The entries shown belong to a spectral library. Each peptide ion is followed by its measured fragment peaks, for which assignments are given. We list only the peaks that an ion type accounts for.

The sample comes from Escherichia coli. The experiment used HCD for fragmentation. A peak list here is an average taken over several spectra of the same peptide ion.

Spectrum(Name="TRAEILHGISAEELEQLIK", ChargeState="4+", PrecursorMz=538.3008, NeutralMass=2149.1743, peakList=[
    (230.114, 60, "internal EQ-CO"),
    (240.098, 14, "internal EQ-H2O"),
    (258.109, 17, "internal EQ"),
    (260.197, 23, "y2"),
    (373.282, 13, "y3"),
    (411.236, 30, "b7++"),
    (439.747, 100, "b8++"),
    (496.289, 38, "b9++"),
    (501.341, 19, "y4"),
    (530.800, 69, "b10-H2O++"),
    (566.318, 46, "b11-H2O++"),
    (571.321, 12, "b5"),
    (575.323, 29, "b11++"),
    (612.373, 14, "y5-H2O"),
    (630.383, 58, "y5"),
    (639.844, 59, "b12++"),
    (684.405, 40, "b6"),
    (704.365, 64, "b13++"),
    (743.469, 30, "y6"),
    (872.510, 13, "y7")
])
Assignment confidence: secure

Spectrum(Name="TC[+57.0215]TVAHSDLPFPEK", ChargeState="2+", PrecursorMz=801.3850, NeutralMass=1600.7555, peakList=[
    (129.103, 18, "y1-H2O"),
    (130.087, 11, "y1-NH3"),
    (147.113, 24, "y1"),
    (199.108, 15, "internal PE-CO"),
    (227.102, 26, "internal PE"),
    (258.145, 9, "y2-H2O"),
    (262.086, 25, "b2"),
    (276.156, 11, "y2"),
    (345.123, 18, "b3-H2O"),
    (355.198, 8, "y3-H2O"),
    (363.134, 15, "b3"),
    (373.209, 100, "y3"),
    (444.191, 8, "b4-H2O"),
    (453.210, 8, "internal HSDL"),
    (520.277, 7, "y4"),
    (617.331, 27, "y5"),
    (670.298, 10, "b6"),
    (730.414, 12, "y6"),
    (872.359, 17, "b8"),
    (932.473, 12, "y8"),
    (985.446, 28, "b9"),
    (1069.532, 16, "y9"),
    (1140.566, 18, "y10"),
    (1229.562, 16, "b11")
])
Assignment confidence: secure

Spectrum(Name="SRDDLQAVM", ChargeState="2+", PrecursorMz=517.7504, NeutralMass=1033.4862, peakList=[
    (72.081, 100, "immonium V"),
    (84.045, 19, "immonium Q-NH3"),
    (86.097, 50, "immonium L/I"),
    (101.071, 17, "immonium Q"),
    (104.053, 15, "immonium M"),
    (143.118, 12, "internal AV-CO"),
    (150.058, 45, "y1"),
    (171.113, 7, "internal AV"),
    (249.127, 13, "y2"),
    (294.143, 3, "b5++"),
    (358.172, 10, "b6++"),
    (393.690, 6, "b7++"),
    (474.194, 13, "b4"),
    (587.278, 16, "b5"),
    (687.342, 3, "a6"),
    (715.336, 34, "b6"),
    (758.379, 26, "a7"),
    (786.374, 57, "b7"),
    (857.447, 9, "a8"),
    (885.442, 7, "b8")
])
Assignment confidence: secure

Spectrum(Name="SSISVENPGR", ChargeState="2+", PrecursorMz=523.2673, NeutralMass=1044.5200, peakList=[
    (84.045, 25, "immonium E-H2O"),
    (86.097, 100, "immonium L/I"),
    (102.055, 20, "immonium E"),
    (147.076, 9, "a2"),
    (175.071, 11, "b2"),
    (175.119, 15, "y1"),
    (270.145, 14, "b3-H2O"),
    (312.167, 6, "y3-NH3"),
    (329.193, 9, "y3"),
    (357.177, 8, "b4-H2O"),
    (443.236, 12, "y4"),
    (572.277, 24, "y5"),
    (671.347, 17, "y6"),
    (758.378, 42, "y7")
])
Assignment confidence: secure